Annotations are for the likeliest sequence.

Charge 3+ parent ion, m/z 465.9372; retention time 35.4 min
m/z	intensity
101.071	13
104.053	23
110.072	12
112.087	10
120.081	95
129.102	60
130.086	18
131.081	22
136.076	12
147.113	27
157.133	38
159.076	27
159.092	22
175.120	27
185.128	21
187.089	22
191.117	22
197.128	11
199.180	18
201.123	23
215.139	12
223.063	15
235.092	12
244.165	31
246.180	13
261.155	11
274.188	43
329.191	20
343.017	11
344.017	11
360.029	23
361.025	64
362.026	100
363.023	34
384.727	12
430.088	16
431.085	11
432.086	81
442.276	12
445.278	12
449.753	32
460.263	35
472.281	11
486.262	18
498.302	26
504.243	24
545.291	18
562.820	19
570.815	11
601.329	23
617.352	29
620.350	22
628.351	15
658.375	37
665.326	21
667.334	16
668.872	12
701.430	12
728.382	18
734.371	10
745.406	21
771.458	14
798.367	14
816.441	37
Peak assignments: y1 +R at 175.120 | y3 +GP at 329.191 | y4 +L at 442.276 | y5 +W at 628.351 | y7++ +NR at 449.753 | y9++ +LE at 570.815 | y10++ +V at 620.350 | b4 at 498.302 | b6++ +NR at 384.727 | b9++ +WLG at 562.820 | b2-NH3++ at 120.081 | precursor-NH3+++ at 460.263 | immonium R-NH3 at 112.087 | immonium W at 159.092
Call: RVLENRWLGPR - 0.99
Calculated mass: 1394.7895 Da | Precursor error: +0.2 ppm | Intensity explained: 23% | Bonds covered: 8 of 10 | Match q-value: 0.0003 | Species: Mus musculus | Neutral mass: 1394.790 Da | Order taken from the database: L3-E4, N5-R6

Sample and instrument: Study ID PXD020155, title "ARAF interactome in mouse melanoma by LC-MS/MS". Sample: Mus musculus. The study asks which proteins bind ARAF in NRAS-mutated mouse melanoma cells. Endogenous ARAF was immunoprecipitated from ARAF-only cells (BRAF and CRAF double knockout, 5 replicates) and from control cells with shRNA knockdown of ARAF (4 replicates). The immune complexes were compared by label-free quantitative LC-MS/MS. Recorded for this sample: strain: NRAS-mutated mouse melanoma cells; material: cultured melanoma cells; medium: HAM F-12 with 10% fetal bovine serum; extract: anti-ARAF immunoprecipitation, on-bead tryptic digest. Cleavage enzyme: trypsin. The fragmentation method was HCD, and the measurements were made on Q Exactive HF-X.